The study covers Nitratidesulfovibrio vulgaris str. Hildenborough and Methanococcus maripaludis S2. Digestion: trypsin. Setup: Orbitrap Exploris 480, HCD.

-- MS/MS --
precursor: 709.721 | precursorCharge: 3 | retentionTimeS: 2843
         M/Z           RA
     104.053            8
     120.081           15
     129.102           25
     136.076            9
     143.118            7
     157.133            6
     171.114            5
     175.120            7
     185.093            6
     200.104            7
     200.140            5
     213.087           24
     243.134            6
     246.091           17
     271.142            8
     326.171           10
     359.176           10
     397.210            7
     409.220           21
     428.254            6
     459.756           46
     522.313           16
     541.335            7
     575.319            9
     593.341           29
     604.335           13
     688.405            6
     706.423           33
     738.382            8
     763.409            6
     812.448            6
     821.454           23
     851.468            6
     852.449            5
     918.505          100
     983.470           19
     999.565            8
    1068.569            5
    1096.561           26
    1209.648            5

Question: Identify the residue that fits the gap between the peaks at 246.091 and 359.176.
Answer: Taking the difference yields 113.085, in agreement with leucine or isoleucine (L/I), residue mass 113.084.

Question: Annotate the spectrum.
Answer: 175.120 = y1 +R, 409.220 = y3 +FS, 593.341 = y5 +AI, 706.423 = y6 +L, 821.454 = y7 +D, 918.505 = y8 +P, 459.756 = y8++, 246.091 = b2 +MN, 359.176 = b3 +I, 983.470 = b8, 1096.561 = b9 +L, 1209.648 = b10 +I, 185.093 = int PD-CO, 213.087 = int PD, 326.171 = int IPD, 397.210 = int PDLA, 428.254 = int KDAL, 104.053 = imm(M), 120.081 = imm(F), 136.076 = imm(Y)

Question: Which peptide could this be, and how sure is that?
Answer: MNIYFKDALIPDLAIFSR
Probability correct: 0.99

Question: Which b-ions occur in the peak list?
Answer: b2, b3, b8, b9 and b10.

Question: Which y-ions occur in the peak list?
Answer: y1, y3, y5, y6, y7 and y8.

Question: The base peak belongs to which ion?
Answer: The annotation at m/z 918.505 is y8, which stands for the last 8 residues (PDLAIFSR), charge 1+.

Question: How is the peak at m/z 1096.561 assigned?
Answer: You are looking at b9 at m/z 1096.561, which corresponds to the first 9 residues (MNIYFKDAL), charge 1+.